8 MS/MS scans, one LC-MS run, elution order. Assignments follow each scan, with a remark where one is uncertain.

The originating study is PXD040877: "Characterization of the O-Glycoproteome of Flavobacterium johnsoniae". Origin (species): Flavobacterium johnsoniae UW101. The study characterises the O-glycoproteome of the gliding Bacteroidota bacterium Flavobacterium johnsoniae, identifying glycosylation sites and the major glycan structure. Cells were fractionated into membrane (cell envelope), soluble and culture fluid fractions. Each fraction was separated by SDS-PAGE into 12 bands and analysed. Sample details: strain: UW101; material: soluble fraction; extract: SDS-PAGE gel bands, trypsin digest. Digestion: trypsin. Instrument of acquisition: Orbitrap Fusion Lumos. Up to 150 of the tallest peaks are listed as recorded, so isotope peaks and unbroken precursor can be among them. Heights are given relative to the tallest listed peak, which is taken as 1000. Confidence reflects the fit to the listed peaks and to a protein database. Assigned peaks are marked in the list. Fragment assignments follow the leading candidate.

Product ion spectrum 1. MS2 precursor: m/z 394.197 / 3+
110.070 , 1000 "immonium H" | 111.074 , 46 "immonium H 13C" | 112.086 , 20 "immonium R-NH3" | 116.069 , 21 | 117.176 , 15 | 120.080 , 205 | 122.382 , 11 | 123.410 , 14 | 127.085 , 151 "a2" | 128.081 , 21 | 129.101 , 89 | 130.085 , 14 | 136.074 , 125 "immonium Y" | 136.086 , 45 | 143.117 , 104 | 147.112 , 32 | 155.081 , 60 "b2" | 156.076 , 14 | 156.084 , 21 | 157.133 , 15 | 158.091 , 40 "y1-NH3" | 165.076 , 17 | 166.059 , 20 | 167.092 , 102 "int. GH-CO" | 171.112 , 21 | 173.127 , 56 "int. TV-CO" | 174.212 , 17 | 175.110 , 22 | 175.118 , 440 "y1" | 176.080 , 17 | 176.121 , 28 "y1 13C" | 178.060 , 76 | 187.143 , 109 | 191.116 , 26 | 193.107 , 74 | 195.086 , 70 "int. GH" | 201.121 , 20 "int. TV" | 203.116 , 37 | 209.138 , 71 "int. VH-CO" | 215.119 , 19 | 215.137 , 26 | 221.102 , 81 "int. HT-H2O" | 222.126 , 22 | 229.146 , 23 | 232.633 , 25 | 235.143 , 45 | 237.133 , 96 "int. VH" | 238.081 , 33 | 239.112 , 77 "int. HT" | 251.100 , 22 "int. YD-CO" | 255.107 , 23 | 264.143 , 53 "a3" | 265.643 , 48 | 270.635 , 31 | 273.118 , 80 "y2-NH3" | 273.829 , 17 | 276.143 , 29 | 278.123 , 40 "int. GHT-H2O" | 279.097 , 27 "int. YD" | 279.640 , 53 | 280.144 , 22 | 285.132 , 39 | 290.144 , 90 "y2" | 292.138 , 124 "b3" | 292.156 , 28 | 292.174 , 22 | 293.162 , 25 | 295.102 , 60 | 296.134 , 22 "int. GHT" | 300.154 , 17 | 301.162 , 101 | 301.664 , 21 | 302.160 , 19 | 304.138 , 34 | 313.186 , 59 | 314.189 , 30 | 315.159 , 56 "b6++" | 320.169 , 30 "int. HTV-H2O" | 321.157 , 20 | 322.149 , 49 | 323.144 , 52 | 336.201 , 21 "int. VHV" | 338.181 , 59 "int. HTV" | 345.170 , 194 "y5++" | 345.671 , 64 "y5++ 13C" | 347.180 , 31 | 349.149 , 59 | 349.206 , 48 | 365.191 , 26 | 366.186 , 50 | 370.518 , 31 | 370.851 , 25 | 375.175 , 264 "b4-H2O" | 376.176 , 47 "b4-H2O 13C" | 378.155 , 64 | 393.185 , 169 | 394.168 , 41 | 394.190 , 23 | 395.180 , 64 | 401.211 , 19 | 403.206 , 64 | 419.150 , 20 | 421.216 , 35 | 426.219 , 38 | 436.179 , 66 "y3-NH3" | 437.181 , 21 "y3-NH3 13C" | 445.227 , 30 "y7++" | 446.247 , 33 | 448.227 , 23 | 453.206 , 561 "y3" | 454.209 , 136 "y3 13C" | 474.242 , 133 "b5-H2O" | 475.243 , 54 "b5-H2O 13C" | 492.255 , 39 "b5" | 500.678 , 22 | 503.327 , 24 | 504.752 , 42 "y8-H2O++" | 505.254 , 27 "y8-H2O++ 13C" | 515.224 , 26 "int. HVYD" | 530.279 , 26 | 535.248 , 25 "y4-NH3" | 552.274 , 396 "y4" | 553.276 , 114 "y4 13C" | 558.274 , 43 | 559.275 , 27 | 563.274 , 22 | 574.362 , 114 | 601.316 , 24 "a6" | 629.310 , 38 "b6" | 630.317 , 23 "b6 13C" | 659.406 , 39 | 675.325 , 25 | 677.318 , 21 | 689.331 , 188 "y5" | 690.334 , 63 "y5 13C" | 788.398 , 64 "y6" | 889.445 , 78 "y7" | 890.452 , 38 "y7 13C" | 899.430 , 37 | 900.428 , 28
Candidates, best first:
1. [Delta:H(2)C(2)]-AGHTVHVYDR [fairly high, 85%]
Monoisotopic mass: 1179.5785 Da | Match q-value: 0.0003

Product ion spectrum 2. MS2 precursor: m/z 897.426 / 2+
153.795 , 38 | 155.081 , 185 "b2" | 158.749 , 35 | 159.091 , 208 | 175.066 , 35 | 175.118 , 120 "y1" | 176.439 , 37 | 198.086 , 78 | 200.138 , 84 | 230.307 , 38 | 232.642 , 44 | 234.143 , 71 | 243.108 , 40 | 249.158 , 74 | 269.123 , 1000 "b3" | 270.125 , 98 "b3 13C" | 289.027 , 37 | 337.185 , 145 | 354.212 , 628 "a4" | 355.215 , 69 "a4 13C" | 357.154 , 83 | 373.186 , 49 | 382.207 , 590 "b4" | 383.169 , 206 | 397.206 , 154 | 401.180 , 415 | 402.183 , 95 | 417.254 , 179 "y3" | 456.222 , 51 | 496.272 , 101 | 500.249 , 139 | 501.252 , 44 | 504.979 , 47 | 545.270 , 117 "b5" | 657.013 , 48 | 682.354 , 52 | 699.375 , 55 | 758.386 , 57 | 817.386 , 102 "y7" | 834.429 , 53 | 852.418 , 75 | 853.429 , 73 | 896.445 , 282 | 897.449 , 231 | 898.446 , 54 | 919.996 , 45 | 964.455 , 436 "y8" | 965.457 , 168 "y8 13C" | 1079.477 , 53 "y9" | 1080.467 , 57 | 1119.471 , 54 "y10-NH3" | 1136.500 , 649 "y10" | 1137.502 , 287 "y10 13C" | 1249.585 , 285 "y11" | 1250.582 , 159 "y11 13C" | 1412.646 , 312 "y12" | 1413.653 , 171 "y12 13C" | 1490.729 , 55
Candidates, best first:
1. [Delta:H(2)C(2)]-AGNIYIGDFGNNDNKR [fairly high, 85%]
Monoisotopic mass: 1792.8493 Da | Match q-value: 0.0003

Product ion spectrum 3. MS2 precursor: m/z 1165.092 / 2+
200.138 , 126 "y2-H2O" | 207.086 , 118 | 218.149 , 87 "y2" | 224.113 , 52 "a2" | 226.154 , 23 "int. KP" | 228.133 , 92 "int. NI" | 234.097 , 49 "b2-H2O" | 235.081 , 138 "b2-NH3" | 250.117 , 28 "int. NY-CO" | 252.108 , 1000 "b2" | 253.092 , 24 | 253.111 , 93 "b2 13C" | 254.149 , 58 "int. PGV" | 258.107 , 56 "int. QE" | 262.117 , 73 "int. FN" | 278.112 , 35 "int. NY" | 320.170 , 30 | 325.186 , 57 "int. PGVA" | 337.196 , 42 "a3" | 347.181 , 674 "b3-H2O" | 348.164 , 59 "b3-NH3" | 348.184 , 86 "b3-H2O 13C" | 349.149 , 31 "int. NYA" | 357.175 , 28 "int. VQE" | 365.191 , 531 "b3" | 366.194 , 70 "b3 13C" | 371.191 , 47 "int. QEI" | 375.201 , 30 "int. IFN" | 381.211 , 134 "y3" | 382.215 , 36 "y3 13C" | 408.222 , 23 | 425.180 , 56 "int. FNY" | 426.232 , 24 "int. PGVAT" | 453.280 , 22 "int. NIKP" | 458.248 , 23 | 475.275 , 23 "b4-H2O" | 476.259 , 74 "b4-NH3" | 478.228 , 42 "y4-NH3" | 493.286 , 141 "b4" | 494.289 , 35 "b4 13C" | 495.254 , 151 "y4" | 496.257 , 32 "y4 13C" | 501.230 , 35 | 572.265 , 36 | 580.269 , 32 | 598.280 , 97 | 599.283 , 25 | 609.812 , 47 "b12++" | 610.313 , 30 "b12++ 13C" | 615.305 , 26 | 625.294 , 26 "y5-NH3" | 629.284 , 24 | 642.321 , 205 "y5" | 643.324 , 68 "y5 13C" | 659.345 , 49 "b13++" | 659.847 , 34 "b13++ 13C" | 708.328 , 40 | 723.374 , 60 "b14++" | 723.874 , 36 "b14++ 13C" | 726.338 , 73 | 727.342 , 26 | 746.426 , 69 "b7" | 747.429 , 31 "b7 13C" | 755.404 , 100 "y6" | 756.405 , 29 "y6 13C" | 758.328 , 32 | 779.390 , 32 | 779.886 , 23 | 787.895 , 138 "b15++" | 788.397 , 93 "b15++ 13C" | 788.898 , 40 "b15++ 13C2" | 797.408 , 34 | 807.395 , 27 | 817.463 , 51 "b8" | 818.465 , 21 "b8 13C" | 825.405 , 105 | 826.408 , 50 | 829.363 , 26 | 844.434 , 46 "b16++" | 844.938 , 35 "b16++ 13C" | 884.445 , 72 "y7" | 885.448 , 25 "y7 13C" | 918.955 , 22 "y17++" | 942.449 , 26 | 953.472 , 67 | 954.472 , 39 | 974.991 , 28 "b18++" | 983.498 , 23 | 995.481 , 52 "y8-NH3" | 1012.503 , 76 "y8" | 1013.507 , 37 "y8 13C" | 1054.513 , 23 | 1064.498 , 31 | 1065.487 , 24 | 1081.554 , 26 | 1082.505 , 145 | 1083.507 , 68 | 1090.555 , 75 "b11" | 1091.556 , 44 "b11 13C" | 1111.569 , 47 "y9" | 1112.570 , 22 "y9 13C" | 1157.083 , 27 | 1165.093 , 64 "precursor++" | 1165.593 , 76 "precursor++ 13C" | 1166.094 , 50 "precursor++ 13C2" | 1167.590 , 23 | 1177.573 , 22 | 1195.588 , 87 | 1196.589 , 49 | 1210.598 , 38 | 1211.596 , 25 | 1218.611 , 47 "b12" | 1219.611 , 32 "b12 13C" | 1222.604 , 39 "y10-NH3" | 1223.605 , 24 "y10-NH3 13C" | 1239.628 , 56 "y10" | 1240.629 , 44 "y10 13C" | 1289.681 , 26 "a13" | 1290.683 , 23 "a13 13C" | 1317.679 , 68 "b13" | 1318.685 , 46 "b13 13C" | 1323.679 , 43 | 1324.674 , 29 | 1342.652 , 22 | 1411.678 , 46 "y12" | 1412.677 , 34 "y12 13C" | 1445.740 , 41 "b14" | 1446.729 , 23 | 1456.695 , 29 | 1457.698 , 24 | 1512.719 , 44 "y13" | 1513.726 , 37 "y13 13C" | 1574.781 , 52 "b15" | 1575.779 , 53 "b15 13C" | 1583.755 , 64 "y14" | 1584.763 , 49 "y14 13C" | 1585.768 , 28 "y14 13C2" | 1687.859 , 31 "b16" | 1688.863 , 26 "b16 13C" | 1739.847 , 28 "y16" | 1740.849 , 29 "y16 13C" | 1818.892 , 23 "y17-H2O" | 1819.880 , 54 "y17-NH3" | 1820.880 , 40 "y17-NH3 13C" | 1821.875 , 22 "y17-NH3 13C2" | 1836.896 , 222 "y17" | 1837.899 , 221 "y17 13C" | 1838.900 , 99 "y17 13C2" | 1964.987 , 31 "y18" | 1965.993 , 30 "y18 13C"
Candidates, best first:
1. HNIKPGVATGDQVQEIFNYAK [high, 99%]
Monoisotopic mass: 2328.1862 Da | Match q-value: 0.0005 | Termini: one end was not made by the enzyme

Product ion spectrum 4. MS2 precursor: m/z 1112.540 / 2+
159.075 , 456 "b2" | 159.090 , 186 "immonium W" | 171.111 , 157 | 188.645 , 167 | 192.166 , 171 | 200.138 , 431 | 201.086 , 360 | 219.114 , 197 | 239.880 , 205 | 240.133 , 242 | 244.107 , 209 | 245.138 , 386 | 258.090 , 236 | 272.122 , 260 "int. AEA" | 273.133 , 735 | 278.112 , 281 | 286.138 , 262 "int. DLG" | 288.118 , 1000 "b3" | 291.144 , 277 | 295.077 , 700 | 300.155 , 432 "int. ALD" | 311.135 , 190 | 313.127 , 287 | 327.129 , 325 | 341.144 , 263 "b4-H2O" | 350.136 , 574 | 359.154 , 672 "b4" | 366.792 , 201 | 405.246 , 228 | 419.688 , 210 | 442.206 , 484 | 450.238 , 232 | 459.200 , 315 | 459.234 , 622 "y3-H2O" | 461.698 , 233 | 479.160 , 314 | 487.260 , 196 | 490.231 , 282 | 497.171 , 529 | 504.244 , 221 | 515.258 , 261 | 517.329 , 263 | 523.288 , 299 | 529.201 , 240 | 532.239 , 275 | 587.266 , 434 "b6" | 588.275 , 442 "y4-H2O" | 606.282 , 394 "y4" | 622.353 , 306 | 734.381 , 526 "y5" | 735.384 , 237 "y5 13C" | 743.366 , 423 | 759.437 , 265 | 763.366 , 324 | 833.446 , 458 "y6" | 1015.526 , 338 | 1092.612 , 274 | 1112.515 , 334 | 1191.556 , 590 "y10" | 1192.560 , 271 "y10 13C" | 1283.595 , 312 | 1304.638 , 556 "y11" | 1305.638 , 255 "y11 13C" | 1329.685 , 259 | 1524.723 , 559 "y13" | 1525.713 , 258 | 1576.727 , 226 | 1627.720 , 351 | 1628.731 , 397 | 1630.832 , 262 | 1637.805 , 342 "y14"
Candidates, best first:
1. SAEALDLGYLGDADVKEW[Oxidation]QK [low, 50%]

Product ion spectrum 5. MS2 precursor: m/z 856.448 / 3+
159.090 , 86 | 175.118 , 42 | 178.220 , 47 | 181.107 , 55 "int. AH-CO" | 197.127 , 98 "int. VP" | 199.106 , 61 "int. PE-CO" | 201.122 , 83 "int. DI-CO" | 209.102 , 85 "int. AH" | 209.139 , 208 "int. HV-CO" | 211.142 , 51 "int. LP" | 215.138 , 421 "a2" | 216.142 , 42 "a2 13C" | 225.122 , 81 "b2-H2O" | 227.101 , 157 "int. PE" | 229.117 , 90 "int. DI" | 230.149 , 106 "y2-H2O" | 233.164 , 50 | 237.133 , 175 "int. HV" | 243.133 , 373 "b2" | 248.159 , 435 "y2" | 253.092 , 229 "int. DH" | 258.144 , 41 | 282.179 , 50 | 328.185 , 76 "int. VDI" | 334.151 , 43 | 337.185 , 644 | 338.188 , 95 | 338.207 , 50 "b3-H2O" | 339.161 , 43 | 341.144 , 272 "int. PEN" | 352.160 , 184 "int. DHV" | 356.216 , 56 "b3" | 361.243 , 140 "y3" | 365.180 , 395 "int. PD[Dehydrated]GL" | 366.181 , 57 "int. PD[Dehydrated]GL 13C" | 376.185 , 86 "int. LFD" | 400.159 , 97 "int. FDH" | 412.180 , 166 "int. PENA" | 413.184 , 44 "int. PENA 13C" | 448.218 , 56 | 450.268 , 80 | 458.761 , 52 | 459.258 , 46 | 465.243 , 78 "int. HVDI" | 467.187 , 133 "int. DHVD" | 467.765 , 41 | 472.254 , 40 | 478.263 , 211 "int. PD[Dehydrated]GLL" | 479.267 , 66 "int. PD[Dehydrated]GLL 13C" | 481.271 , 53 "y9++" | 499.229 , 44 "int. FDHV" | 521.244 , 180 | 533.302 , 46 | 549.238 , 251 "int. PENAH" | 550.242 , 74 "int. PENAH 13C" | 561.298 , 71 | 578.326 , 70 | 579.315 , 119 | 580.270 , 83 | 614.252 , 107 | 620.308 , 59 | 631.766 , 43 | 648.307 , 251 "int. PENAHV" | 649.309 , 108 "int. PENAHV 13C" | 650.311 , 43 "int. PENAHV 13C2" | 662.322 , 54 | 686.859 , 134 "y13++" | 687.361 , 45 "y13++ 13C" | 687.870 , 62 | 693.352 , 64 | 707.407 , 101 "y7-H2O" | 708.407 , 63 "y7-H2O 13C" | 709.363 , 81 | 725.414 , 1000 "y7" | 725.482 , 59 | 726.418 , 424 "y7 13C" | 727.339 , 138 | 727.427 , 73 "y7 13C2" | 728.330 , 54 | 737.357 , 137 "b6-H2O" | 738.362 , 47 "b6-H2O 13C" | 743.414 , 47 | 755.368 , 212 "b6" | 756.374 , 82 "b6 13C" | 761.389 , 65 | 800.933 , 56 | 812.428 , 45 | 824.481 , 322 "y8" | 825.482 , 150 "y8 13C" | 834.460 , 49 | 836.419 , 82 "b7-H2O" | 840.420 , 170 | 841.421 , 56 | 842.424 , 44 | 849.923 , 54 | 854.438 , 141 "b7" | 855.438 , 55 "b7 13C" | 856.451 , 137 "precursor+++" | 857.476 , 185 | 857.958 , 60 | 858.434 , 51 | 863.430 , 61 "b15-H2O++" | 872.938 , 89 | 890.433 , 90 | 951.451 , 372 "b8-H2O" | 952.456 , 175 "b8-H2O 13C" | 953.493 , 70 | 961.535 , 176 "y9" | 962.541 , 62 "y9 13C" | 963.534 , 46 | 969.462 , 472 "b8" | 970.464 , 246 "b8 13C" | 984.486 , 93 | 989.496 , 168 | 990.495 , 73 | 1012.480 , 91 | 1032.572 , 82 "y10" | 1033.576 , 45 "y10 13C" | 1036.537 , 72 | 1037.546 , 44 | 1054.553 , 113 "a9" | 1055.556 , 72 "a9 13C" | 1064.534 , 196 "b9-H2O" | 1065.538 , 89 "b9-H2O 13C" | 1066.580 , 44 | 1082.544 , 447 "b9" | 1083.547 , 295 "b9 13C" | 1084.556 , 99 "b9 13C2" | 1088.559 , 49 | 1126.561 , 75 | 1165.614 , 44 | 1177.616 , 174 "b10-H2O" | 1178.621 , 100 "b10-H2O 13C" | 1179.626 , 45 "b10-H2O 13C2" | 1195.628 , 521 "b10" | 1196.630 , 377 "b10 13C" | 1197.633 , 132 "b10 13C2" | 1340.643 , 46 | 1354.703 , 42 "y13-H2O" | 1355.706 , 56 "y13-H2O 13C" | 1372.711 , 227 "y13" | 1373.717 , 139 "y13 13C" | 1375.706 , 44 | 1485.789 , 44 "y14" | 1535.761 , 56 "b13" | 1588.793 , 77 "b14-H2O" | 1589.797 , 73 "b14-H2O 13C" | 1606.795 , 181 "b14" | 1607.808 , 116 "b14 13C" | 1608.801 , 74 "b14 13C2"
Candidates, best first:
1. ELLFDHVDILPENAHVPD[Dehydrated]GLLTK [fairly high, 85%]
Monoisotopic mass: 2566.3431 Da | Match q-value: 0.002

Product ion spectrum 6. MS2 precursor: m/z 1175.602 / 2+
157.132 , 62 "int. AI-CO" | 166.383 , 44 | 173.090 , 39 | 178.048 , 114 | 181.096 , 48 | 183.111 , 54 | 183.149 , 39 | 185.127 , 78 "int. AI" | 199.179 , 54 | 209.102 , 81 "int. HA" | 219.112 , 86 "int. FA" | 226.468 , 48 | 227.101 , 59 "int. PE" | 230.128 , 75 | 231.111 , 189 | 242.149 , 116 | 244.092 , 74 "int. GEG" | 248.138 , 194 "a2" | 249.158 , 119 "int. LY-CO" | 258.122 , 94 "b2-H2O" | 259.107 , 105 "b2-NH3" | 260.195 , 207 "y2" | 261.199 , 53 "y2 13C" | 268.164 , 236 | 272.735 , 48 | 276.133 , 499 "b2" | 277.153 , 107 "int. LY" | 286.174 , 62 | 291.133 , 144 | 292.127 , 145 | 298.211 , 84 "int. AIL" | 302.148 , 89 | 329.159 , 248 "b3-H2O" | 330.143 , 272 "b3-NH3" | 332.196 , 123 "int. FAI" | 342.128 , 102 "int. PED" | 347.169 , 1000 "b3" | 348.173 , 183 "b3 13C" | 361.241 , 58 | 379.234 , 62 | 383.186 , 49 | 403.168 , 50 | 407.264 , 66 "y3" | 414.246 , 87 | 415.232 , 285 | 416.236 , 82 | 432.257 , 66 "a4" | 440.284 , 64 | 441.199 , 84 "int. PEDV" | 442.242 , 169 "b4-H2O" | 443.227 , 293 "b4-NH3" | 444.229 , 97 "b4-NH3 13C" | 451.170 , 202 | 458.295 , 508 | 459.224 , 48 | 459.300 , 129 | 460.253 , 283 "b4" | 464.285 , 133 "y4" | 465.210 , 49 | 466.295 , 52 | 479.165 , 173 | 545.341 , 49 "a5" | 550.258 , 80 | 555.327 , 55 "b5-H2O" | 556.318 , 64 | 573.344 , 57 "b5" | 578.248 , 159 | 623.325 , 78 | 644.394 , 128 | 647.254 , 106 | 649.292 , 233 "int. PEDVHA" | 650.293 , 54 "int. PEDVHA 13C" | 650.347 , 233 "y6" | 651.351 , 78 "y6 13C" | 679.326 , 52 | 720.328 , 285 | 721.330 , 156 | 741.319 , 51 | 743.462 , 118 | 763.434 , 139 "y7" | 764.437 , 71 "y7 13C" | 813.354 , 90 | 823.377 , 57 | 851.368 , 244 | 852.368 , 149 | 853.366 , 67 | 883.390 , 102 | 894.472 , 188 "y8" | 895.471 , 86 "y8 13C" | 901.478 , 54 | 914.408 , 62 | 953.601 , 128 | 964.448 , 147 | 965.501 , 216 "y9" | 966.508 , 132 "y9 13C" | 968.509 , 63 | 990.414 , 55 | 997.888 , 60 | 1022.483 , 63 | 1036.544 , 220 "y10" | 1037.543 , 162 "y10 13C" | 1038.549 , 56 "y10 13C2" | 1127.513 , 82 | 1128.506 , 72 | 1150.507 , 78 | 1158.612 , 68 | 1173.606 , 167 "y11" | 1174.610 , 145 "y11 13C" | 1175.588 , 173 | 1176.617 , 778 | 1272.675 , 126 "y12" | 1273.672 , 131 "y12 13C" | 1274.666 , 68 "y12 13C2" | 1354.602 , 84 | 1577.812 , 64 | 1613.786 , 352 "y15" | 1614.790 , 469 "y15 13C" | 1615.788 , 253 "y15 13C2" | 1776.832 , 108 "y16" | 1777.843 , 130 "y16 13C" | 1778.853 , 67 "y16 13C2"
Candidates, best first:
1. QFAILYPEDVHAAMIGEGFLK picked at isotope +1 [fairly high, 90%]
Monoisotopic mass: 2348.1875 Da | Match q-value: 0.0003

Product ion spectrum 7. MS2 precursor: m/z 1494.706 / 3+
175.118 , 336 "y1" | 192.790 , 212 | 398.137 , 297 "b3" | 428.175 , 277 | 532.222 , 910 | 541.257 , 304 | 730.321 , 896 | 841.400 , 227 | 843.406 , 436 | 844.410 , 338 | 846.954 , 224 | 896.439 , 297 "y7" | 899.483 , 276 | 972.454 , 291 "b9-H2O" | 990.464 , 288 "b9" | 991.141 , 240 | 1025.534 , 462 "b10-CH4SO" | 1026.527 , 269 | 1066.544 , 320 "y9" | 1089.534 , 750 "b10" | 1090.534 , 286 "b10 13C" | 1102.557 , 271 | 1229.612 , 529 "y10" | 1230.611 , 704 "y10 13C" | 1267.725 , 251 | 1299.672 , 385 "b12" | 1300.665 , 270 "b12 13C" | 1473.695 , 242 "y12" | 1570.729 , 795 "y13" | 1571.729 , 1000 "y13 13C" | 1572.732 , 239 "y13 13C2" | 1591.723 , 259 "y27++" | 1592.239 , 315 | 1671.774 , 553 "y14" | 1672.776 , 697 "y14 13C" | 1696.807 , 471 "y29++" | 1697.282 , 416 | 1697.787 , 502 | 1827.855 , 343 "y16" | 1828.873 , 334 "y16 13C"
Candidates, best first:
1. M[Oxidation]SYAALLSHVPIPSEN[Deamidated]IFEMYKDGVTPEDYAVTYEQSIR picked at isotope +1 [fairly high, 90%]
Monoisotopic mass: 4480.1131 Da

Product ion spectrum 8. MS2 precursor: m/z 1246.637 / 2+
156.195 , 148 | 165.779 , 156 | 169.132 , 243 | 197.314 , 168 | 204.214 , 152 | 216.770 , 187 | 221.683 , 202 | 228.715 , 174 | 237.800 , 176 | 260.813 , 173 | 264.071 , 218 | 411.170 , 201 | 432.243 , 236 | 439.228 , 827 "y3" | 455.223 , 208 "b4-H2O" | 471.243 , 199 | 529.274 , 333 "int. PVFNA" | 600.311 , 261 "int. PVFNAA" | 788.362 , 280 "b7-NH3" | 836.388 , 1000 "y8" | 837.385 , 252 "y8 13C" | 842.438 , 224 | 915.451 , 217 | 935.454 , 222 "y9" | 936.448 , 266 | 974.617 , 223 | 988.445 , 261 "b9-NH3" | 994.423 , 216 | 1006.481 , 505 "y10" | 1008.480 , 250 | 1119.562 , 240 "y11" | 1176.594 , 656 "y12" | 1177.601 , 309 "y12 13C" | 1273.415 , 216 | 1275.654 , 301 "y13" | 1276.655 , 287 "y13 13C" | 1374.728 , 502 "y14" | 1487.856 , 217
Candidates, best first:
1. EFPVFNAAELVVGIAVPGAGN[Deamidated]YTR [fairly high, 90%]
Monoisotopic mass: 2491.2747 Da | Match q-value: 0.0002